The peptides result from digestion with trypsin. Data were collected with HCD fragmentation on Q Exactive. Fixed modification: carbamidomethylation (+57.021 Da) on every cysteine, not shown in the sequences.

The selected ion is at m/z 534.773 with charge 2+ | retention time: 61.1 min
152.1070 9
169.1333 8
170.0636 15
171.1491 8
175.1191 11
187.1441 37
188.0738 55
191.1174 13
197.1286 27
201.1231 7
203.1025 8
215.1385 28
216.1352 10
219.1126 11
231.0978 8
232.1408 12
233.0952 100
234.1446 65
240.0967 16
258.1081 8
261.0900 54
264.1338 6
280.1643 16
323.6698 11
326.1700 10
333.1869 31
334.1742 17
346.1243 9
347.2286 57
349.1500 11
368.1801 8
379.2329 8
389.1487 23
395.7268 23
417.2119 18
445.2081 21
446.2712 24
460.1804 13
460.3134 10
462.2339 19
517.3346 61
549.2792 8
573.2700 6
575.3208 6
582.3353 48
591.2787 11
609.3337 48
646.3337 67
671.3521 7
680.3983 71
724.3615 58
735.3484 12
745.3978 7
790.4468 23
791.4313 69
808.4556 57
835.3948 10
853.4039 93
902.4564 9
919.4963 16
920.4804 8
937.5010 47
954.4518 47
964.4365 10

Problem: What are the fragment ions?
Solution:
internal IS	201.1231
y2-H2O	216.1352
a2	233.0952
y2	234.1446
internal EQ-H2O	240.0967
internal EQ	258.1081
b2	261.0900
internal YGI	334.1742
y3	347.2286
internal QYG	349.1500
b3	389.1487
y7-H2O²⁺	395.7268
y4	460.3134
internal QYGI	462.2339
y5	517.3346
y6	680.3983
y7-H2O	790.4468
y7-NH3	791.4313
y7	808.4556
b7	835.3948
y8-H2O	919.4963
y8-NH3	920.4804
y8	937.5010

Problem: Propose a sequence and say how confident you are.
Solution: MEQYGIISK (confident)

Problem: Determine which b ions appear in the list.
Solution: b2, b3 and b7.

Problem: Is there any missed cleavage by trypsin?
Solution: Zero missed sites.

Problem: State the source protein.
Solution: Dihydrolipoyl dehydrogenase (lpdA, O66945), residues 66 to 74.